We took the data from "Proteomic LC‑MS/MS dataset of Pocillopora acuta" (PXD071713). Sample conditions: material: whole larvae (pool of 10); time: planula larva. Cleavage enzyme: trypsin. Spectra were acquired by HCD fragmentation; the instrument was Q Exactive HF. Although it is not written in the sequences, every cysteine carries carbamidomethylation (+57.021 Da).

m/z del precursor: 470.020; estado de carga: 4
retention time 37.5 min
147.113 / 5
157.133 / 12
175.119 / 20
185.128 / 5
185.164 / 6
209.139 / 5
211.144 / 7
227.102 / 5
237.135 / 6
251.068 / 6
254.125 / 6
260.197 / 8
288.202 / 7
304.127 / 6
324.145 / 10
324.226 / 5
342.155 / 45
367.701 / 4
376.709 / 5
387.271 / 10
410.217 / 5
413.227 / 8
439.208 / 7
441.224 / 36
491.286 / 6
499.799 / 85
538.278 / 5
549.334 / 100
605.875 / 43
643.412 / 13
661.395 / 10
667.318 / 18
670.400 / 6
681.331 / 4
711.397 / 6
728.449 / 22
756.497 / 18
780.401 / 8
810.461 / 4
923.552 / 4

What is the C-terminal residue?
R (arginine).

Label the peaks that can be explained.
175.119 (y1 +R), 288.202 (y2 +L), 387.271 (y3 +V), 728.449 (y6 +PML), 499.799 (y8²⁺ +NR), 549.334 (y9²⁺ +V), 605.875 (y10²⁺ +L), 670.400 (y11²⁺ +E), 342.155 (b3 +GFH), 441.224 (b4 +V), 538.278 (b5 +P), 667.318 (b6 +E), 780.401 (b7 +L), 491.286 (y8-NH3²⁺), 661.395 (y11-H2O²⁺), 324.145 (b3-H2O), 413.227 (a4), 209.139 (HV-CO internal), 227.102 (PE internal), 237.135 (HV internal)

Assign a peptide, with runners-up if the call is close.
GFHVPELVNRPMLVLR
Confidence: 0.99

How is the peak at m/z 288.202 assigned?
The peak at m/z 288.202 comes from y2, that is, the last 2 residues (LR), charge 1+.

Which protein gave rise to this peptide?
Fascin (pdam_00005405, A0A3M6U3G6, Pocillopora damicornis), residues 369 to 384 (other genes whose proteins hold it: 1).

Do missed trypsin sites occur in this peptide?
None were missed.

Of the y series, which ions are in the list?
y1, y2, y3, y6, y8, y9, y10 and y11.